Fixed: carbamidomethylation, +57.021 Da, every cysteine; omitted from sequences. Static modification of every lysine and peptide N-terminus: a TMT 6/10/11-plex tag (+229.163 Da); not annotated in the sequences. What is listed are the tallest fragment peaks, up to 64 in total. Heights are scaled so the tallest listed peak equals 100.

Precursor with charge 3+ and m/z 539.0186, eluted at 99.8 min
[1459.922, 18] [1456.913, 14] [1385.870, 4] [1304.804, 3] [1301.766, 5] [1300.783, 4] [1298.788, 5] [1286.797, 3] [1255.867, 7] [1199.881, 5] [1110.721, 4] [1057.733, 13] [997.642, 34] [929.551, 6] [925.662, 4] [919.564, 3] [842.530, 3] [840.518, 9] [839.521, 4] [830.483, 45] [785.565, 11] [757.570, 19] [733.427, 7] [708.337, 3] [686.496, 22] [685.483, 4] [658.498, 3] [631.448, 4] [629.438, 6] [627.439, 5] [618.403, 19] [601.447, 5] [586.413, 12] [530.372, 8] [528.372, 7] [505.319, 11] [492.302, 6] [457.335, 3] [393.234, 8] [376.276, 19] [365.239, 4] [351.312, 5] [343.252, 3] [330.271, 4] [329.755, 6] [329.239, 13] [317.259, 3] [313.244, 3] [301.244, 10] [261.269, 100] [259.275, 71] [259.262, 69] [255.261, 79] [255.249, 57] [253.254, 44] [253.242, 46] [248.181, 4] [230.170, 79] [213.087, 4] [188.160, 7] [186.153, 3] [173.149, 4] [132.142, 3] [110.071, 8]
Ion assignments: 376.276 [y_1 +K]; 505.319 [y_2 +E]; 618.403 [y_3 +I]; 733.427 [y_4 +D]; 830.483 [y_5 +P]; 929.551 [y_6 +V]; 1286.797 [y_7 +K]; 329.239 [b_1 +V]; 686.496 [b_2 +K]; 785.565 [b_3 +V]; 997.642 [b_5 +PD]; 1110.721 [b_6 +I]; 301.244 [a_1]; 658.498 [a_2]; 757.570 [a_3]; 230.170 [tag ion]
Candidate peptides: {"VKVPDIEK": 0.99}
Modifications: only the fixed ones; Precursor mass error: +0.9 ppm; Intensity explained: 30%; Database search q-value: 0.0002; Protein match: Thioredoxin domain-containing protein (MGAL_10B036337, A0A8B6BLQ8); Location: 361-368; Precursor neutral mass: 1614.034 Da; Order taken from the database: none

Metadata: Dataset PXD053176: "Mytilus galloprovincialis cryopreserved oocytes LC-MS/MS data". Source species: Mytilus galloprovincialis. Sample conditions: material: oocytes; multiplexed conditions: seawater control, DMSO 1.5 M, ethylene glycol 1.5 M, each cryoprotectant with flash freezing or monitored slow freezing; fraction: 6. Protein cleavage by trypsin. Which instrument? LTQ Orbitrap Elite.